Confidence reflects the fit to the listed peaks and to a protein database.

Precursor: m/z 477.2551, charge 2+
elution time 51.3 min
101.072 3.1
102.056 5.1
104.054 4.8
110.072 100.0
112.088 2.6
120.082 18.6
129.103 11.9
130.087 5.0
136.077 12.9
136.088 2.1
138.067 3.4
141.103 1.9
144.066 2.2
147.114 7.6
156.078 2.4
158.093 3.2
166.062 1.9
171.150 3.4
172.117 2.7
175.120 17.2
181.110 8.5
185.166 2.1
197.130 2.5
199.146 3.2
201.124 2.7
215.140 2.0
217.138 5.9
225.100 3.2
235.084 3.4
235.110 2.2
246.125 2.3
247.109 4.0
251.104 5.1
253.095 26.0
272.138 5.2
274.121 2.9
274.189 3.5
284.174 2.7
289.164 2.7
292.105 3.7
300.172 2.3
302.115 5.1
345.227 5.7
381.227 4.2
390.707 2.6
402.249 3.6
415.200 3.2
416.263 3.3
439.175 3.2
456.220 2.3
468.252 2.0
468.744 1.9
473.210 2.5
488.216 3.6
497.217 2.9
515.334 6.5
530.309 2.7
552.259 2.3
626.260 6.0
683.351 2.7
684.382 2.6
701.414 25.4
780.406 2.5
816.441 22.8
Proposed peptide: HDWLINR
Chance of being right: 99%
Elemental formula: C43H64N14O11
Error: +8.1 ppm
Species: Candida albicans
Residues whose order the peaks leave open: none
Ion assignments: 110.07 [Imm-H]; 112.09 [Imm-R-NH3]; 158.09 [y1-NH3+]; 175.12 [y1+]; 225.10 [a2+]; 235.08 [b2-H2O+]; 253.10 [b2+]; 272.14 [y2-NH3+]; 274.12 [int(DW-CO)]; 289.16 [y2+]; 300.17 [int(WL)]; 302.12 [int(DW)]; 402.25 [y3+]; 415.20 [int(DWL)]; 439.18 [b3+]; 468.25 [precursor-H2O++]; 468.74 [precursor-NH3++]; 515.33 [y4+]; 552.26 [b4+]; 684.38 [y5-NH3+]; 701.41 [y5+]; 816.44 [y6+]

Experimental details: Derived from Candida albicans. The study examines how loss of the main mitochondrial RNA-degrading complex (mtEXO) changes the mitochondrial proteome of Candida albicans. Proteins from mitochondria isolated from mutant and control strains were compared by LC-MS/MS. The peptides come from proteins digested with trypsin. Which instrument and fragmentation? LTQ Orbitrap Elite and HCD.